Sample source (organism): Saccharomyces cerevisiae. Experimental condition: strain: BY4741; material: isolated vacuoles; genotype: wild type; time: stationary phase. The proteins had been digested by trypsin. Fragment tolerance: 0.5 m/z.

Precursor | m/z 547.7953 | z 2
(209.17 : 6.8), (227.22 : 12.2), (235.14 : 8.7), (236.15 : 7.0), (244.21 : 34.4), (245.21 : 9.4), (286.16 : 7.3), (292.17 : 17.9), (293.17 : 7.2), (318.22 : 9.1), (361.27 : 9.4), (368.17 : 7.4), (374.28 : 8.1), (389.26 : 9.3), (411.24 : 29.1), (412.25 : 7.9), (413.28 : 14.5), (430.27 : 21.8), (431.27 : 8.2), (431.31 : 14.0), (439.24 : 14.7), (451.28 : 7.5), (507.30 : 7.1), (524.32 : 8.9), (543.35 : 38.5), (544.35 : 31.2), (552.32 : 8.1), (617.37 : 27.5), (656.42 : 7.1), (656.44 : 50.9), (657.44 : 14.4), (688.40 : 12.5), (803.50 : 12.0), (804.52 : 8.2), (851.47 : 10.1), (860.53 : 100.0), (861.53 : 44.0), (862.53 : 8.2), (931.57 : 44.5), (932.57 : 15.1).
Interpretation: YAGFLLADPK
Estimated probability: 99%
Alternatives: none in contention
Modified residues: none
Chemical formula: C53H79N11O14
Calculated mass: 1093.5808 Da
Source protein: Elongation factor 2 (EFT1, P32324)
Protein positions: 714-723
Peak labels: 860.53: y8 | 656.44: y6 | 931.57: y9 | 861.53: y8 isotope | 543.35: y5 | 244.21: y2 | 411.24: a4 | 430.27: y4 | 292.17: b3 | 932.57: y9 isotope | 439.24: b4 | 413.28: y4-NH3 | 657.44: y6 isotope | 227.22: y2-NH3 | 803.50: y7 | 851.47: b8 | 524.32: a5 | 235.14: b2 | 431.27: y4 isotope | 552.32: b5